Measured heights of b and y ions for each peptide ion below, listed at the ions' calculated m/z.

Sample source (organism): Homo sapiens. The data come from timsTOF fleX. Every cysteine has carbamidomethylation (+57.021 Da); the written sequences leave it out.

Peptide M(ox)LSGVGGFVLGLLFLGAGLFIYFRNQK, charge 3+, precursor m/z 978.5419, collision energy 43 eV
261.127 = 24 = b2
348.159 = 23 = b3
389.214 = 25 = y3
405.180 = 29 = b4
484.769 = 55 = y7 2+
504.249 = 40 = b5
545.315 = 28 = y4
561.270 = 26 = b6
618.292 = 28 = b7
707.385 = 29 = y12 2+
765.360 = 4 = b8
837.462 = 29 = y14 2+
855.447 = 4 = y6
864.428 = 30 = b9
894.004 = 25 = y15 2+
950.546 = 23 = y16 2+
968.531 = 33 = y7
977.512 = 23 = b10
979.057 = 100 = y17 2+
1035.599 = 38 = y18 2+
1085.133 = 27 = y19 2+
1115.600 = 29 = y8
1147.618 = 21 = b12
1158.667 = 28 = y20 2+
1187.178 = 68 = y21 2+
1215.688 = 36 = y22 2+
1228.684 = 19 = y9
1260.702 = 21 = b13
1285.705 = 14 = y10
1293.733 = 46 = y24 2+
1337.249 = 29 = y25 2+
1413.764 = 14 = y12
1520.854 = 50 = b15
1526.848 = 25 = y13

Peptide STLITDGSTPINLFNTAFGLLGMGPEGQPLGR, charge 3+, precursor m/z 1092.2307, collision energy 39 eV
232.140 = 25 = y2
302.171 = 23 = b3
345.224 = 3 = y3
415.255 = 53 = b4
427.230 = 24 = y8 2+
442.277 = 45 = y4
516.303 = 21 = b5
521.261 = 53 = y10 2+
549.772 = 41 = y11 2+
570.336 = 22 = y5
606.314 = 21 = y12 2+
627.357 = 53 = y6
631.330 = 27 = b6
662.856 = 23 = y13 2+
688.351 = 29 = b7
691.366 = 30 = y14 2+
756.400 = 20 = y7
764.901 = 14 = y15 2+
775.383 = 26 = b8
800.419 = 11 = y16 2+
850.943 = 31 = y17 2+
853.453 = 91 = y8
876.431 = 54 = b9
907.965 = 25 = y18 2+
910.474 = 100 = y9
981.499 = 22 = y19 2+
1038.041 = 31 = y20 2+
1041.515 = 32 = y10
1086.568 = 37 = b11
1095.062 = 16 = y21 2+
1098.536 = 77 = y11
1200.131 = 24 = y23 2+
1200.611 = 19 = b12
1211.620 = 13 = y12
1250.655 = 24 = y24 2+
1294.171 = 17 = y25 2+
1313.695 = 15 = b13
1322.681 = 33 = y26 2+
1380.195 = 16 = y27 2+
1381.726 = 12 = y14
1430.719 = 22 = y28 2+
1460.763 = 20 = b14

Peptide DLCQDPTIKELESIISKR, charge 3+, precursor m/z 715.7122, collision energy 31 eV
303.214 = 44 = y2
389.149 = 60 = b3
503.330 = 24 = y4
517.208 = 33 = b4
600.782 = 76 = b10 2+
601.859 = 49 = y10 2+
616.414 = 41 = y5
632.234 = 41 = b5
657.324 = 76 = b11 2+
658.401 = 57 = y11 2+
703.446 = 52 = y6
721.845 = 44 = b12 2+
757.451 = 100 = y13 2+
814.965 = 76 = y14 2+
832.489 = 42 = y7
878.994 = 65 = y15 2+
943.419 = 43 = b8
945.573 = 35 = y8
959.009 = 47 = y16 2+

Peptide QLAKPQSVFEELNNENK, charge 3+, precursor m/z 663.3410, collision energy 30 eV
261.156 = 49 = y2
426.751 = 71 = b8 2+
441.282 = 45 = b4
495.230 = 93 = y8 2+
500.285 = 48 = b9 2+
504.241 = 16 = y4
564.806 = 100 = b10 2+
568.765 = 76 = y9 2+
618.284 = 89 = y5
618.299 = 20 = y10 2+
629.327 = 54 = b11 2+
685.869 = 43 = b12 2+
731.368 = 57 = y6
753.425 = 37 = b7
774.370 = 45 = y13 2+
852.494 = 54 = b8
860.411 = 20 = y7
864.434 = 79 = b15 2+
873.936 = 8 = y15 2+
989.453 = 63 = y8
999.562 = 32 = b9
1136.522 = 48 = y9
1547.734 = 55 = y13

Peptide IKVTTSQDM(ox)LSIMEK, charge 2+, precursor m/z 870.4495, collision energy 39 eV
341.255 = 66 = b3
407.196 = 46 = y3
607.312 = 49 = y5
720.396 = 69 = y6
873.468 = 100 = b8
1197.549 = 10 = y10

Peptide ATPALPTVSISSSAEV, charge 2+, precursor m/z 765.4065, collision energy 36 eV
318.166 = 28 = y3
341.182 = 81 = b4
405.198 = 46 = y4
454.266 = 60 = b5
492.230 = 23 = y5
551.319 = 11 = b6
579.262 = 74 = y6
652.366 = 100 = b7
692.346 = 47 = y7
751.435 = 57 = b8
779.378 = 46 = y8
838.467 = 45 = b9
951.551 = 35 = b10
1038.583 = 24 = b11
1076.547 = 42 = y11
1189.631 = 49 = y12

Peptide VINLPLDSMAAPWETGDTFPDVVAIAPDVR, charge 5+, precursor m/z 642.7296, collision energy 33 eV
274.187 = 94 = y2
389.214 = 25 = y3
440.287 = 36 = b4
486.267 = 82 = y4
537.340 = 36 = b5
557.304 = 67 = y5
576.325 = 70 = y11 2+
670.388 = 100 = y6
741.425 = 53 = y7
765.451 = 6 = b7
840.494 = 63 = y8
852.483 = 31 = b8
983.523 = 36 = b9
1054.560 = 15 = b10
1151.642 = 15 = y11

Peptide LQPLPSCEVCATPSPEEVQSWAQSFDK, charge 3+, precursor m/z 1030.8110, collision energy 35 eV
242.150 = 24 = b2
339.203 = 60 = b3
409.208 = 29 = y3
452.287 = 52 = b4
496.240 = 70 = y4
548.757 = 42 = y9 2+
549.340 = 16 = b5
598.291 = 59 = y10 2+
624.299 = 40 = y5
636.372 = 31 = b6
662.812 = 92 = y11 2+
695.336 = 34 = y6
775.860 = 70 = y13 2+
796.402 = 12 = b7
867.902 = 82 = y15 2+
881.415 = 11 = y7
918.426 = 50 = y16 2+
925.445 = 44 = b8
953.945 = 14 = y17 2+
968.447 = 48 = y8
1024.513 = 48 = b9
1033.960 = 52 = y18 2+
1083.494 = 100 = y19 2+
1096.506 = 42 = y9
1184.544 = 42 = b10
1228.031 = 47 = y21 2+
1255.581 = 35 = b11
1320.073 = 45 = y23 2+
1356.629 = 35 = b12
1550.712 = 49 = y13